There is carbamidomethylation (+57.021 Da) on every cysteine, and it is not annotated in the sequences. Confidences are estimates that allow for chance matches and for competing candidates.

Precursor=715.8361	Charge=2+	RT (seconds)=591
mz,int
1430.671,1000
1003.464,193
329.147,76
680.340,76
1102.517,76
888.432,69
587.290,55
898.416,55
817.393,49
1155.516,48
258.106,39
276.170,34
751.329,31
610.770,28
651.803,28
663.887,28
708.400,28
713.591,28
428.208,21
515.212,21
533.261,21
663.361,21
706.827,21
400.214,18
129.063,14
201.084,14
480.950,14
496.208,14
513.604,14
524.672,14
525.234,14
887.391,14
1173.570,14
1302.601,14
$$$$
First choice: GAEAVDAHFQETR, confident, 99%
Theoretical neutral mass: 1429.6586 Da; Precursor error: -0.7 ppm; Bonds covered: 9 of 12; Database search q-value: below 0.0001; Precursor neutral mass: 1429.658 Da
Peak labels:
276.170,y2 +TR
533.261,y4 +QE
680.340,y5 +F
817.393,y6 +H
888.432,y7 +A
1003.464,y8 +D
1102.517,y9 +V
1173.570,y10 +A
587.290,y10 2+
1302.601,y11 +E
651.803,y11 2+
258.106,b3 +GAE
329.147,b4 +A
428.208,b5 +V
751.329,b8 +DAH
898.416,b9 +F
1155.516,b11 +QE
525.234,b6-H2O
706.827,precursor-H2O 2+
1430.671,precursor

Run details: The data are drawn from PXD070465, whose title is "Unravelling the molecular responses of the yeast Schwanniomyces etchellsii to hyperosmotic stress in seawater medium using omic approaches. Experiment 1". The digesting enzyme was trypsin. Instrument used: TripleTOF 6600+.